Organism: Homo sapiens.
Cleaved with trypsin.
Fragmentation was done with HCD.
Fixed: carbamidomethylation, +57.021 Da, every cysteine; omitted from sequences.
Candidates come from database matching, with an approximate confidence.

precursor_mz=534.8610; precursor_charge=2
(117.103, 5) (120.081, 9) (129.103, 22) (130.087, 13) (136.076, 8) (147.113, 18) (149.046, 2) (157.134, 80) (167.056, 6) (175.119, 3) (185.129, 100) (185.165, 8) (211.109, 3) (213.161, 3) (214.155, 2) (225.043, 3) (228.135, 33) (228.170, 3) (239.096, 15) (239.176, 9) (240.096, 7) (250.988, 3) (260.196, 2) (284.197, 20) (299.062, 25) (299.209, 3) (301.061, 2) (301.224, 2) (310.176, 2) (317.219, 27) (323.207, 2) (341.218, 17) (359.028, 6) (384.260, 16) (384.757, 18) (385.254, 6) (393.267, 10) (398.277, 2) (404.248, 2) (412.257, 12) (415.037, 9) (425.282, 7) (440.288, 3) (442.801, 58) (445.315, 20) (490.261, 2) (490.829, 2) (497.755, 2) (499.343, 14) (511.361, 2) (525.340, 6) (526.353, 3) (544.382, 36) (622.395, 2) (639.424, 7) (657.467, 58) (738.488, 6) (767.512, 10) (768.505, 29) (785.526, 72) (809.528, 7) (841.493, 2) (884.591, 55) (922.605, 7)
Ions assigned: 147.113: y1 +K, 260.196: y2 +L, 317.219: y3 +G, 445.315: y4 +K, 544.382: y5 +V, 657.467: y6 +I, 785.526: y7 +Q, 393.267: y7 2+, 884.591: y8 +V, 442.801: y8 2+, 499.343: y9 2+ +L, 185.129: b2 +AL, 284.197: b3 +V, 412.257: b4 +Q, 525.340: b5 +I, 809.528: b8 +VKG, 922.605: b9 +L, 129.103: y1-H2O, 130.087: y1-NH3, 299.209: y3-H2O, 768.505: y7-NH3, 384.757: y7-NH3 2+, 490.829: y9-NH3 2+, 157.134: a2, 384.260: a4, 526.353: precursor-NH3 2+, 185.165: internal LV-CO, 213.161: internal LV, 228.135: internal VQ, 228.170: internal VK, 341.218: internal LVQ, 398.277: internal IVKG, 440.288: internal VQIV
Candidate sequences:
* ALVQIVKGLK - near certain, 99%
Mods: none | Theoretical neutral mass: 1067.7067 Da | Mass error: +0.7 ppm | Protein: Cystatin-F (CST7, O76096) | Location: 78-87 | Organism: Homo sapiens | Order not shown by the fragments: none